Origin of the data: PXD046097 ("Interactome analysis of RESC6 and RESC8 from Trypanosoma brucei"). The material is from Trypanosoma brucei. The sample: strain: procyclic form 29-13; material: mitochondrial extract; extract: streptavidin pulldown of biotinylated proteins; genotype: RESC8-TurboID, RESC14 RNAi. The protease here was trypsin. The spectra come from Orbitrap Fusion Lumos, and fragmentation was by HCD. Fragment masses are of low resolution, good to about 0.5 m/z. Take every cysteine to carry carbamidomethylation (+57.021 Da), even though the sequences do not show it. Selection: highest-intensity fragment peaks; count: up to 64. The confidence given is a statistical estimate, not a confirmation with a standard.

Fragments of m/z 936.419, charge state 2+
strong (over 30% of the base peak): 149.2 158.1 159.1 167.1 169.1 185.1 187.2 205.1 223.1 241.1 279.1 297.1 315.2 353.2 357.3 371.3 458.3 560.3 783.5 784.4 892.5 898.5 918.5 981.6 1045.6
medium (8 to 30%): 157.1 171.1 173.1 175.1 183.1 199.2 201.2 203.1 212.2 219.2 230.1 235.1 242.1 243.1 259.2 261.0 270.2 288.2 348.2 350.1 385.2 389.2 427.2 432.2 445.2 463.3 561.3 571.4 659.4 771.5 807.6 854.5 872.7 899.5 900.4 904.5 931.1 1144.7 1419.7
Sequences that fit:
1) FASM[Oxidation]DCVM[Oxidation]DPDITPIK [almost certain, 99%]
Calculated monoisotopic mass: 1870.8151 Da
Backbone bonds with an ion: 9 of 15
Protein match: Uncharacterized protein (Tb07.26A24.630, Q57X78)
Residues: 65-80
Species: Trypanosoma brucei
Order not shown by the fragments: F1-A2, S3-M4, D5-C6, P10-D11, P14-K16
Explained peaks: 201.2 [b2-H2O]; 219.2 [b2]; 243.1 [y2-NH3]; 288.2 [b3-H2O]; 357.3 [y3]; 458.3 [y4]; 571.4 [y5]; 783.5 [y7]; 784.4 [y7 iso1]; 898.5 [y8]; 899.5 [y8 iso1]; 1045.6 [y9]; 1144.7 [y10]; 1419.7 [y12]